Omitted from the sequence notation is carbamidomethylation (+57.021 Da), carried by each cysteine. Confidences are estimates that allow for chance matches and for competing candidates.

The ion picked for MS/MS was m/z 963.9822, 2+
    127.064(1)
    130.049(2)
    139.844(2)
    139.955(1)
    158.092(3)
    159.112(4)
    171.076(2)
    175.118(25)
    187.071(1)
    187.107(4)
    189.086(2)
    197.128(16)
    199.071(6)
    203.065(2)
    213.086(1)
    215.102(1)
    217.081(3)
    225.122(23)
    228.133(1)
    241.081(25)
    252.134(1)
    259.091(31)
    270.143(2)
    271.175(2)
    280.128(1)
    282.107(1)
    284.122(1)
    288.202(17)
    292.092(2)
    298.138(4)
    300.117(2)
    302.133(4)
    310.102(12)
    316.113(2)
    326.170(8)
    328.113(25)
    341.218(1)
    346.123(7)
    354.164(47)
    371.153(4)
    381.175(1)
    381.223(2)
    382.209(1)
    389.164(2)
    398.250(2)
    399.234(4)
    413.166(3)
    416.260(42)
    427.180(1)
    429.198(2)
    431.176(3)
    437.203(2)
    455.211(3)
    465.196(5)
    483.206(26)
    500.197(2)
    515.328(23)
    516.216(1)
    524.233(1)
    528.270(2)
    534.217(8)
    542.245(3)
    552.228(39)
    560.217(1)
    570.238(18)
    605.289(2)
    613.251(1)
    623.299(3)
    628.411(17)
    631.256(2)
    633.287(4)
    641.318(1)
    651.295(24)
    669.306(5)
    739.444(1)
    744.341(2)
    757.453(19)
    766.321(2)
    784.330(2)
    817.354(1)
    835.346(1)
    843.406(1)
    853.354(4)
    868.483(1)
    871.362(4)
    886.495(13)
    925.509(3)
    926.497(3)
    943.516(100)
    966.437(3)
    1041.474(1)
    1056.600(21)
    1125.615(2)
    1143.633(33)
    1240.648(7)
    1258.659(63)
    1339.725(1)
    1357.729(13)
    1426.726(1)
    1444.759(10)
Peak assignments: 158.092 [y1-NH3], 159.112 [int. SV-CO], 175.118 [y1], 187.071 [int. GE], 187.107 [int. SV], 189.086 [int. ES-CO], 197.128 [a2], 199.071 [int. ES-H2O], 203.065 [int. DS], 215.102 [int. VD], 217.081 [int. ES], 225.122 [b2], 228.133 [int. VQ], 241.081 [int. EE-H2O], 259.091 [int. EE], 271.175 [y2-NH3], 284.122 [int. SVD-H2O], 288.202 [y2], 302.133 [int. SVD], 316.113 [int. GEE], 326.170 [a3], 328.113 [int. EES-H2O], 341.218 [int. LVQ], 346.123 [int. EES], 354.164 [b3], 389.164 [int. SVDS], 398.250 [y3-H2O], 399.234 [y3-NH3], 416.260 [y3], 429.198 [int. LGEE], 431.176 [int. ESVD], 455.211 [a4], 465.196 [b4-H2O], 483.206 [b4], 515.328 [y4], 542.245 [a5], 552.228 [b5-H2O], 570.238 [b5], 628.411 [y5], 651.295 [b6-H2O], 669.306 [b6], 739.444 [y6-H2O], 757.453 [y6], 766.321 [b7-H2O], 784.330 [b7], 843.406 [y15-NH3^2+], 853.354 [b8-H2O], 868.483 [y7-H2O], 871.362 [b8], 886.495 [y7], 925.509 [y8-H2O], 926.497 [y8-NH3], 943.516 [y8], 966.437 [b9-H2O], 1041.474 [b10], 1056.600 [y9], 1125.615 [y10-H2O], 1143.633 [y10], 1240.648 [y11-H2O], 1258.659 [y11], 1339.725 [y12-H2O], 1357.729 [y12], 1444.759 [y13]
Suggested sequence: [Gln->pyro-Glu]-QLEESVDSLGEELVQLR
Certainty: 99%
Chemical formula: C82H135N21O32; Precursor mass error: -4.3 ppm; Share of listed intensity explained: 90%; Bond coverage: 15 of 16; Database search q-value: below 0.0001; Residues the ladder does not order: Q1-L2

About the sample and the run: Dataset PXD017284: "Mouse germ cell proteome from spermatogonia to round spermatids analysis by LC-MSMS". The sample was obtained from Mus musculus. Sample details: material: male germ cells; fraction: fraction 1. The sample was digested using trypsin. The peptide ions were fragmented by HCD; the mass spectrometer was Q Exactive HF.